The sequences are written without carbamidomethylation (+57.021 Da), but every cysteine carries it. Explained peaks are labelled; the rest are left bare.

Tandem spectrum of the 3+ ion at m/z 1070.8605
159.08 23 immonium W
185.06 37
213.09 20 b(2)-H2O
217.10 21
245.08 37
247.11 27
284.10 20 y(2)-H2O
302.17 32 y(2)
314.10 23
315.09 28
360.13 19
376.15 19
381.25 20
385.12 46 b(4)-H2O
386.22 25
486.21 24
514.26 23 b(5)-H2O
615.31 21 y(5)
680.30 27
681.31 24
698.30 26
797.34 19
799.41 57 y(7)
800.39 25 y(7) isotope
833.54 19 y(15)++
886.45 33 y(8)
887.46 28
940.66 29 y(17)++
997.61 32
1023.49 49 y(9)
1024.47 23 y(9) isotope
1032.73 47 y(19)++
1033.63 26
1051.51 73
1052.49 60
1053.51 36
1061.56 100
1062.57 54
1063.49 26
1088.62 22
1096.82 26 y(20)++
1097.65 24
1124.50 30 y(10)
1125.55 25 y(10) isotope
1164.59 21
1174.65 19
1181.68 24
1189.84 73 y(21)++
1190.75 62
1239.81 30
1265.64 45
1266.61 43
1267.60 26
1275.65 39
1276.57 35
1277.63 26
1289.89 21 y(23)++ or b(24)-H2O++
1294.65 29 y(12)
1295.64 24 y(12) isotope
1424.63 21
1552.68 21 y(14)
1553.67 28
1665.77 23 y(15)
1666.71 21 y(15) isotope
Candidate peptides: {"ETGDETTVWQALTLLEEGLTHSPSNAQFK[+8.0142]": "high, 99%"}
Mods: a heavy SILAC label on K29
Molecular formula: C134[13C]6H216N34[15N]2O50
Mass error: -0.4 ppm
Cleavages seen: 13 of 28
Order not shown by the fragments: E1-V8, A11-L12, T13-L14, G18-L19, P23-S24, N25-Q27, F28-K29

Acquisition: The sample originates from Homo sapiens. The mass spectrometer used for acquisition was Orbitrap Fusion. Expect fragment mass errors of up to 0.5 m/z.